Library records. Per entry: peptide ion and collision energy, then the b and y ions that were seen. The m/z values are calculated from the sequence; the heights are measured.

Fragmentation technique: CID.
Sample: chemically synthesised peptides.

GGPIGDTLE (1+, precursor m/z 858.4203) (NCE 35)
mz:325.187 int:4 b4, mz:362.192 int:1 y3, mz:382.208 int:3 b5, mz:497.235 int:20 b6, mz:534.241 int:7 y5, mz:598.283 int:28 b7, mz:711.367 int:100 b8, mz:744.377 int:39 y7

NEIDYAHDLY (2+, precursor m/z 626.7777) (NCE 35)
mz:182.081 int:12 y1, mz:244.093 int:27 b2, mz:295.165 int:5 y2, mz:357.177 int:34 b3, mz:448.693 int:5 y7++, mz:472.204 int:12 b4, mz:479.699 int:20 b8++, mz:505.235 int:5 y8++
mz:536.241 int:93 b9++, mz:547.251 int:15 y4, mz:569.756 int:5 y9++, mz:618.288 int:71 y5, mz:635.267 int:2 b5, mz:706.304 int:7 b6, mz:781.352 int:17 y6, mz:843.363 int:5 b7
mz:896.378 int:71 y7, mz:958.390 int:24 b8, mz:1009.463 int:71 y8, mz:1071.474 int:100 b9

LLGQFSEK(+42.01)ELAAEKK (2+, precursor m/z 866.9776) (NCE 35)
mz:275.208 int:9 y2, mz:284.197 int:4 b3, mz:404.250 int:9 y3, mz:412.255 int:7 b4, mz:475.287 int:26 y4, mz:479.782 int:3 y8++, mz:544.303 int:2 y9++, mz:546.325 int:30 y5
mz:559.324 int:9 b5, mz:587.819 int:5 y10++, mz:594.319 int:2 b10++, mz:629.838 int:5 b11++, mz:646.356 int:4 b6, mz:659.409 int:39 y6, mz:661.354 int:13 y11++, mz:665.356 int:2 b12++
mz:725.383 int:13 y12++, mz:753.894 int:100 y13++, mz:775.398 int:9 b7, mz:788.451 int:29 y7, mz:793.925 int:7 b14++, mz:810.436 int:35 y14++, mz:945.504 int:7 b8, mz:958.557 int:39 y8
mz:1074.547 int:21 b9, mz:1087.599 int:29 y9, mz:1174.631 int:99 y10, mz:1187.631 int:13 b10, mz:1258.668 int:18 b11, mz:1321.700 int:67 y11, mz:1329.705 int:13 b12, mz:1449.758 int:4 y12
mz:1458.747 int:20 b13, mz:1506.780 int:20 y13, mz:1586.842 int:3 b14, mz:1619.864 int:1 y14

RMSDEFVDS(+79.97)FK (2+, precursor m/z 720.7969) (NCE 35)
mz:288.149 int:8 b2, mz:294.181 int:19 y2, mz:310.129 int:8 b5++, mz:375.181 int:7 b3, mz:411.675 int:4 y6++, mz:433.197 int:2 b7++, mz:461.180 int:40 y3, mz:476.197 int:1 y7++
mz:490.208 int:100 b4, mz:490.711 int:23 b8++, mz:533.710 int:15 y8++, mz:574.210 int:18 b9++, mz:576.207 int:10 y4, mz:577.226 int:7 y9++, mz:619.250 int:37 b5, mz:642.746 int:17 y10++
mz:647.744 int:15 b10++, mz:675.275 int:16 y5, mz:766.319 int:29 b6, mz:822.343 int:22 y6, mz:865.387 int:51 b7, mz:951.386 int:16 y7, mz:980.414 int:70 b8, mz:1066.413 int:3 y8
mz:1147.413 int:3 b9, mz:1153.445 int:5 y9, mz:1294.481 int:2 b10

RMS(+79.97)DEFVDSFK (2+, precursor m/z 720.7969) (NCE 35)
mz:288.149 int:29 b2, mz:294.181 int:13 y2, mz:371.692 int:2 y6++, mz:381.213 int:100 y3, mz:423.646 int:5 b6++, mz:455.147 int:2 b3, mz:473.180 int:11 b7++, mz:493.727 int:1 y8++
mz:496.240 int:45 y4, mz:530.694 int:2 b8++, mz:570.174 int:37 b4, mz:574.210 int:6 b9++, mz:577.226 int:6 y9++, mz:595.309 int:23 y5, mz:642.746 int:2 y10++, mz:647.744 int:11 b10++
mz:699.217 int:34 b5, mz:742.377 int:23 y6, mz:846.285 int:20 b6, mz:871.420 int:66 y7, mz:945.354 int:38 b7, mz:986.447 int:44 y8, mz:1060.380 int:62 b8, mz:1147.413 int:8 b9
mz:1153.445 int:15 y9, mz:1294.481 int:8 b10

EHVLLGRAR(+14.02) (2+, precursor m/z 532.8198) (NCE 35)
mz:189.135 int:5 y1, mz:237.151 int:2 y4++, mz:260.172 int:2 y2, mz:267.109 int:16 b2, mz:350.235 int:3 y6++, mz:366.177 int:19 b3, mz:399.769 int:8 y7++, mz:416.273 int:1 y3
mz:438.756 int:1 b8++, mz:468.299 int:100 y8++, mz:473.294 int:10 y4, mz:479.261 int:7 b4, mz:586.378 int:9 y5, mz:592.345 int:6 b5, mz:649.367 int:1 b6, mz:699.462 int:13 y6
mz:798.531 int:6 y7, mz:805.468 int:2 b7, mz:876.505 int:7 b8, mz:935.590 int:2 y8

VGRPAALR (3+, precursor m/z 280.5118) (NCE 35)
mz:241.148 int:1 b5++, mz:288.203 int:1 y2, mz:342.219 int:3 y6++, mz:359.240 int:1 y3, mz:370.730 int:100 y7++

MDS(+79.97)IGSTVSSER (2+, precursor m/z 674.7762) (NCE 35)
mz:247.075 int:8 b2, mz:304.162 int:3 y2, mz:339.674 int:2 y6++, mz:383.190 int:3 y7++, mz:391.194 int:13 y3, mz:411.701 int:5 y8++, mz:414.073 int:6 b3, mz:468.243 int:2 y9++
mz:478.226 int:64 y4, mz:527.157 int:3 b4, mz:551.742 int:3 y10++, mz:577.294 int:23 y5, mz:584.179 int:5 b5, mz:609.256 int:5 y11++, mz:678.342 int:2 y6, mz:765.374 int:24 y7
mz:822.395 int:100 y8, mz:871.327 int:2 b8, mz:935.479 int:10 y9, mz:1102.478 int:6 y10, mz:1174.433 int:1 b11, mz:1217.505 int:2 y11

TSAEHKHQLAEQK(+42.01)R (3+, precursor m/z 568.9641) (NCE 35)
mz:175.119 int:2 y1, mz:189.087 int:5 b2, mz:260.124 int:2 b3, mz:337.185 int:5 y5++, mz:345.224 int:8 y2, mz:389.167 int:6 b4, mz:393.727 int:2 y6++, mz:396.193 int:3 b7++
mz:457.756 int:13 y7++, mz:460.223 int:25 b8++, mz:473.283 int:28 y3, mz:516.765 int:72 b9++, mz:526.226 int:78 b5, mz:552.283 int:49 b10++, mz:590.333 int:28 y9++, mz:602.326 int:52 y4
mz:616.805 int:17 b11++, mz:654.321 int:28 b6, mz:658.863 int:82 y10++, mz:673.363 int:100 y5, mz:680.834 int:5 b12++, mz:723.384 int:34 y11++, mz:758.903 int:97 y12++, mz:765.887 int:10 b13++
mz:786.447 int:51 y6, mz:791.379 int:2 b7, mz:802.419 int:12 y13++, mz:914.505 int:14 y7, mz:919.438 int:2 b8, mz:1051.564 int:9 y8

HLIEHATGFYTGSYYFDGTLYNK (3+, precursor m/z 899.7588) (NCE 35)
mz:251.150 int:1 b2, mz:261.156 int:3 y2, mz:315.672 int:6 b5++, mz:348.190 int:1 y6++, mz:351.190 int:6 b6++, mz:364.234 int:5 b3, mz:401.714 int:6 b7++, mz:424.219 int:17 y3
mz:430.225 int:15 b8++, mz:479.237 int:3 y8++, mz:493.277 int:8 b4, mz:503.759 int:32 b9++, mz:537.303 int:20 y4, mz:560.769 int:3 y9++, mz:585.291 int:39 b10++, mz:630.336 int:15 b5
mz:635.814 int:23 b11++, mz:638.351 int:12 y5, mz:642.301 int:11 y10++, mz:664.325 int:28 b12++, mz:685.817 int:8 y11++, mz:695.372 int:52 y6, mz:701.373 int:19 b6, mz:707.841 int:32 b13++
mz:714.328 int:11 y12++, mz:764.851 int:14 y13++, mz:789.373 int:88 b14++, mz:802.421 int:15 b7, mz:810.399 int:62 y7, mz:846.383 int:22 y14++, mz:859.442 int:14 b8, mz:870.904 int:100 b15++
mz:919.917 int:5 y15++, mz:944.439 int:66 b16++, mz:948.428 int:3 y16++, mz:957.468 int:90 y8, mz:998.952 int:12 y17++, mz:1001.952 int:64 b17++, mz:1006.510 int:32 b9, mz:1030.463 int:20 b18++
mz:1034.470 int:7 y18++, mz:1080.987 int:44 b19++, mz:1103.000 int:10 y19++, mz:1120.531 int:100 y9, mz:1137.529 int:61 b20++, mz:1167.521 int:8 y20++, mz:1169.574 int:34 b10, mz:1219.060 int:68 b21++
mz:1224.063 int:18 y21++, mz:1270.621 int:15 b11, mz:1276.082 int:33 b22++, mz:1280.605 int:18 y22++, mz:1283.594 int:32 y10, mz:1327.643 int:9 b12, mz:1370.626 int:27 y11, mz:1414.675 int:6 b13
mz:1427.648 int:33 y12, mz:1528.695 int:20 y13, mz:1577.738 int:3 b14, mz:1691.759 int:5 y14, mz:1838.827 int:1 y15, mz:1996.896 int:1 y17

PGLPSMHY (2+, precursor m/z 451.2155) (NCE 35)
mz:155.081 int:30 b2, mz:182.081 int:10 y1, mz:268.166 int:33 b3, mz:269.110 int:6 y4++, mz:317.636 int:2 y5++, mz:319.140 int:8 y2, mz:360.679 int:30 b7++, mz:365.218 int:2 b4
mz:374.178 int:4 y6++, mz:537.213 int:5 y4, mz:583.291 int:10 b6, mz:634.265 int:100 y5, mz:720.350 int:13 b7, mz:747.349 int:9 y6, mz:804.371 int:12 y7

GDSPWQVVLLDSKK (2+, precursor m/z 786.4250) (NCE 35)
mz:362.240 int:8 y3, mz:477.267 int:11 y4, mz:515.319 int:2 y9++, mz:543.220 int:2 b5, mz:590.351 int:11 y5, mz:608.358 int:5 y10++, mz:656.885 int:61 y11++, mz:671.278 int:3 b6
mz:700.401 int:100 y12++, mz:703.435 int:20 y6, mz:713.372 int:2 b13++, mz:757.914 int:4 y13++, mz:770.347 int:7 b7, mz:802.503 int:25 y7, mz:869.415 int:6 b8, mz:901.572 int:20 y8
mz:982.499 int:6 b9, mz:1029.630 int:14 y9, mz:1095.583 int:7 b10, mz:1210.610 int:4 b11, mz:1215.710 int:5 y10, mz:1312.762 int:3 y11, mz:1425.737 int:2 b13

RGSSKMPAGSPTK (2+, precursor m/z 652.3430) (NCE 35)
mz:214.130 int:4 b2, mz:248.160 int:20 y2, mz:280.656 int:1 y6++, mz:301.162 int:17 b3, mz:329.182 int:1 y7++, mz:345.213 int:1 y3, mz:372.695 int:2 b7++, mz:388.194 int:1 b4
mz:408.213 int:1 b8++, mz:436.724 int:2 b9++, mz:458.750 int:1 y9++, mz:480.240 int:1 b10++, mz:489.267 int:3 y5, mz:502.266 int:15 y10++, mz:516.289 int:2 b5, mz:528.766 int:4 b11++
mz:545.782 int:16 y11++, mz:560.304 int:2 y6, mz:574.292 int:100 y12++, mz:579.290 int:3 b12++, mz:744.382 int:2 b7, mz:815.419 int:2 b8, mz:872.441 int:8 b9, mz:1003.524 int:68 y10
mz:1056.526 int:28 b11, mz:1090.556 int:20 y11, mz:1147.578 int:56 y12, mz:1157.573 int:24 b12